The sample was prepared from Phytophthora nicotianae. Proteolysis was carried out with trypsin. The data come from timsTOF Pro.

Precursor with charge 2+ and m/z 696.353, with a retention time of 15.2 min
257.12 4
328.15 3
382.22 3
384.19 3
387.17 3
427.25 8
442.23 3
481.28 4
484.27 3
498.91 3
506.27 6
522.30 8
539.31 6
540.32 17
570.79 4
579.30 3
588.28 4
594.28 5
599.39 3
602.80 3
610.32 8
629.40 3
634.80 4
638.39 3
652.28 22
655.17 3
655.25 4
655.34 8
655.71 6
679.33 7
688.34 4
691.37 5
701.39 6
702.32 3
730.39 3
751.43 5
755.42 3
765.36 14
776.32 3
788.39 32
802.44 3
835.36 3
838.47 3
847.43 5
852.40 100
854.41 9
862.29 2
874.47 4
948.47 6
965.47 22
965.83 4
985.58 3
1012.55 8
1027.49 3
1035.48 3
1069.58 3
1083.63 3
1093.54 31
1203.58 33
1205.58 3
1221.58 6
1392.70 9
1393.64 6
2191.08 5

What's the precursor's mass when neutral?
1390.691 Da = 2 × (m/z − 1.00728).

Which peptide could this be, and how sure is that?
AVQQISLEM(+15.99)NSR - 99%

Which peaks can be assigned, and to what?
522.30 [b(5)-H2O], 540.32 [b(5)], 588.28 [y(5)-CH4SO], 602.80 [y(10)-NH3++], 610.32 [b(6)-NH3], 652.28 [y(5)], 765.36 [y(6)], 835.36 [y(7)-NH3], 852.40 [y(7)], 948.47 [y(8)-NH3], 965.47 [y(8)], 1093.54 [y(9)], 1203.58 [y(10)-H2O], 1221.58 [y(10)]

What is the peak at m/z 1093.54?
m/z 1093.54 is labelled y(9), which refers to the last 9 residues (QISLEMNSR), charge 1+.

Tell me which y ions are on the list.
y5, y6, y7, y8, y9 and y10.